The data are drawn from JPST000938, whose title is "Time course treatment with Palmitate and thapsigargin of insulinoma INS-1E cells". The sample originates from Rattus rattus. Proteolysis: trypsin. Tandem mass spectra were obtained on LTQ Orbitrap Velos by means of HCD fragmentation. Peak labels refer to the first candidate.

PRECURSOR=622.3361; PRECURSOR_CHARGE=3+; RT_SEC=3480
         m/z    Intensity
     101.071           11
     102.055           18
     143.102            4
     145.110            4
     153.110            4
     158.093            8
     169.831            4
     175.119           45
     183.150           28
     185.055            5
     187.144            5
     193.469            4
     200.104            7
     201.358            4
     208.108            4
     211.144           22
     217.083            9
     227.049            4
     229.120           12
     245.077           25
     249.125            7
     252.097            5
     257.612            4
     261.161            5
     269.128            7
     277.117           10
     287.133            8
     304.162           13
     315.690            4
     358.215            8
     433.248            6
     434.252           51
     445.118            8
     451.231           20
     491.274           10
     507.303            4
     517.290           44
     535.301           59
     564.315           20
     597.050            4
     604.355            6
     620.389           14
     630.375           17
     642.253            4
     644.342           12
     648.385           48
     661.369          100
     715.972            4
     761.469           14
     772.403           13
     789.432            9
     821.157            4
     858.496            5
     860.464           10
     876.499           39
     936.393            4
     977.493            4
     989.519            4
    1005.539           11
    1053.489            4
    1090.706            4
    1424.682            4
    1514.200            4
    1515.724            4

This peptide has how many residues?
Peptide length = 13 residues.

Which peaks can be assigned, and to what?
- 101.07: imm(Q)
- 102.06: imm(E)
- 158.09: y1-NH3
- 175.12: y1
- 183.15: internal PL-CO
- 200.10: internal AQ
- 211.14: internal PL
- 217.08: internal DE-CO
- 229.12: internal LD
- 245.08: internal DE
- 249.13: internal FE-CO
- 261.16: internal LF
- 277.12: internal FE
- 287.13: y2-NH3
- 304.16: y2
- 358.22: internal PLF
- 434.25: b1
- 451.23: y3
- 507.30: a2
- 517.29: b2-H2O
- 535.30: b2
- 564.32: y4
- 620.39: a3
- 630.38: b3-H2O
- 644.34: y5-NH3
- 648.39: b3
- 661.37: y5
- 761.47: b4
- 772.40: y6-NH3
- 789.43: y6
- 858.50: b5-H2O
- 860.46: y7
- 876.50: b5
- 989.52: y8
- 1005.54: b6

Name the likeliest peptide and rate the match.
- (+304.21)-ETLLDEAQPLFER - 99%

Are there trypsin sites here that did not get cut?
None were missed.